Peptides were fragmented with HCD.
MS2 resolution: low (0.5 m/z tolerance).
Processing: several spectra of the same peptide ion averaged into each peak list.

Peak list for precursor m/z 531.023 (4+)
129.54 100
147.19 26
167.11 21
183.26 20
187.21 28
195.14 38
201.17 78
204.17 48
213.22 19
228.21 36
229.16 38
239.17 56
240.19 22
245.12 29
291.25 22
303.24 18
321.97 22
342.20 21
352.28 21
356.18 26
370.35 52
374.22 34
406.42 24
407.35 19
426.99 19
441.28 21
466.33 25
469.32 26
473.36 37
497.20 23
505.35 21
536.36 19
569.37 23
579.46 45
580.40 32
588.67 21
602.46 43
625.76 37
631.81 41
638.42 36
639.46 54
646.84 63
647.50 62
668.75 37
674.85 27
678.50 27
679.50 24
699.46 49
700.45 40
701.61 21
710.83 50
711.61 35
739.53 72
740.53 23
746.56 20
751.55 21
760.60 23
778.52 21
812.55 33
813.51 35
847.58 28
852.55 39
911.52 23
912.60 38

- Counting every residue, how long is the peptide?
  A total of 19 residues.

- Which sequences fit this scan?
  VEEDEVKPDEVIHEVAVGK [high, 99%]

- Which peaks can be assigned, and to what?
  147.19: y1 | 204.17: y2 | 303.24: y3 | 374.22: y4 | 473.36: y5 | 602.46: y6 | 739.53: y7 | 370.35: y7(2+) | 852.55: y8 | 426.99: y8(2+) | 646.84: y12(2+) | 710.83: y13(2+) | 631.81: y17(3+) | 674.85: y18(3+) | 229.16: b2 | 187.21: y2-NH3 | 201.17: a2 | 751.55: b13-H2O(2+) or y14-H2O(2+) | 760.60: b13(2+) or y14(2+) | 740.53: y7 13C

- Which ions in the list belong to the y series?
  y1, y2, y3, y4, y5, y6, y7, y8, y12, y13, y17 and y18.

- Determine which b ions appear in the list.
  b2.